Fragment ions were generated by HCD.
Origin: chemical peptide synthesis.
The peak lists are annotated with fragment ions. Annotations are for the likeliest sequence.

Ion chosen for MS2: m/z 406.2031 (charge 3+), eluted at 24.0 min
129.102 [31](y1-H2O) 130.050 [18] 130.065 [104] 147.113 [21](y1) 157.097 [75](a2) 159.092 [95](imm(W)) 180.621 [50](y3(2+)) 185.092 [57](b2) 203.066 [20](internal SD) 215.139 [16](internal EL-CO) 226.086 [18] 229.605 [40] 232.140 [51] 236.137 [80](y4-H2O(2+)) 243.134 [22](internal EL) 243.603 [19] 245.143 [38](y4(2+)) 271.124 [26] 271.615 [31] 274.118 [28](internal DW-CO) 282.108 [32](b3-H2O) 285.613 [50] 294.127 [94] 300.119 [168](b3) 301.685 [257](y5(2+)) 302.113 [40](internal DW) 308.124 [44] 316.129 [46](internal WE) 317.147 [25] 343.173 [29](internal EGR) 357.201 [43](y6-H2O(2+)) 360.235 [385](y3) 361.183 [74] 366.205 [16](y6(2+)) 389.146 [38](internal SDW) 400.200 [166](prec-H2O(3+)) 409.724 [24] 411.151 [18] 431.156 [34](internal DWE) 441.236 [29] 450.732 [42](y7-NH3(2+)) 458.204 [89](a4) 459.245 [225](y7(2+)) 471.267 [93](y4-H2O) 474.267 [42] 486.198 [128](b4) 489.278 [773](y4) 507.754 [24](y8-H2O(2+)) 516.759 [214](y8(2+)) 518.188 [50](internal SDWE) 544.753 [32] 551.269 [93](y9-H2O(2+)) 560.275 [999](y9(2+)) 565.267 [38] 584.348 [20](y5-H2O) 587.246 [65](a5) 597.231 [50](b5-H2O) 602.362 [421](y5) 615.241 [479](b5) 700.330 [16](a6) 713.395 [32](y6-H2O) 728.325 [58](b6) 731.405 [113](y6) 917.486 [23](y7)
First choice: PSDWELEGRK [99%]
Mass error: -0.8 ppm
Cleavages seen: 8 of 9